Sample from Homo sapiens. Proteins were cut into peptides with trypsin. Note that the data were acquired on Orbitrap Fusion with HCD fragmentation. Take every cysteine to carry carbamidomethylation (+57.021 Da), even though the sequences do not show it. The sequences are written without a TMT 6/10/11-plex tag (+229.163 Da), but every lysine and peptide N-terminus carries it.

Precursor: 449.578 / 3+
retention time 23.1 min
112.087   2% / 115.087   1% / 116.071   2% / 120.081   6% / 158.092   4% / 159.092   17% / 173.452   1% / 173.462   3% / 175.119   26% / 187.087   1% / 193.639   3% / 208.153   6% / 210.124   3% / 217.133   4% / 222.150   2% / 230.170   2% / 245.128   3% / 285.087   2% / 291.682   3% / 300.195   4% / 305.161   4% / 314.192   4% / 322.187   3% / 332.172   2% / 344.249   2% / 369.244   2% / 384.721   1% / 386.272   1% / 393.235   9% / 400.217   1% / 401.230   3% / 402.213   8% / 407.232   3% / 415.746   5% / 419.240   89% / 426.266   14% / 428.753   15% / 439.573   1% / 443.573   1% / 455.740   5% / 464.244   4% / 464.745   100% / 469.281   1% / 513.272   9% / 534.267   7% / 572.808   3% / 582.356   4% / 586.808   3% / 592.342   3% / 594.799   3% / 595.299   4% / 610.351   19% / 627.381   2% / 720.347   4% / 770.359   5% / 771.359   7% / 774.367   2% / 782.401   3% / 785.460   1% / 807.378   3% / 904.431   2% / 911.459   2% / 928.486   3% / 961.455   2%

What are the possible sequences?
RGPSWDPFR
Estimated confidence: confident
Lower-ranked matches: n/a

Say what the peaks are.
m/z 112.087: immonium R-NH3
m/z 120.081: immonium F
m/z 158.092: y1-NH3
m/z 159.092: immonium W
m/z 175.119: y1
m/z 193.639: b1^2
m/z 210.124: y3^2
m/z 217.133: internal PF-CO
m/z 222.150: b2^2
m/z 230.170: intact tag
m/z 245.128: internal PF
m/z 305.161: y2-NH3
m/z 314.192: b4^2
m/z 322.187: y2
m/z 386.272: b1
m/z 401.230: y3-H2O
m/z 402.213: y3-NH3
m/z 407.232: b5^2
m/z 419.240: y3
m/z 426.266: b2-NH3
m/z 443.573: precursor-H2O^3
m/z 455.740: b6-H2O^2
m/z 464.745: b6^2
m/z 513.272: b7^2
m/z 534.267: y4
m/z 586.808: b8^2
m/z 610.351: b4-NH3
m/z 627.381: b4
m/z 720.347: y5
m/z 807.378: y6
m/z 904.431: y7
m/z 911.459: b6-NH3
m/z 928.486: b6
m/z 961.455: y8

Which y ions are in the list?
y1, y2, y3, y4, y5, y6, y7 and y8.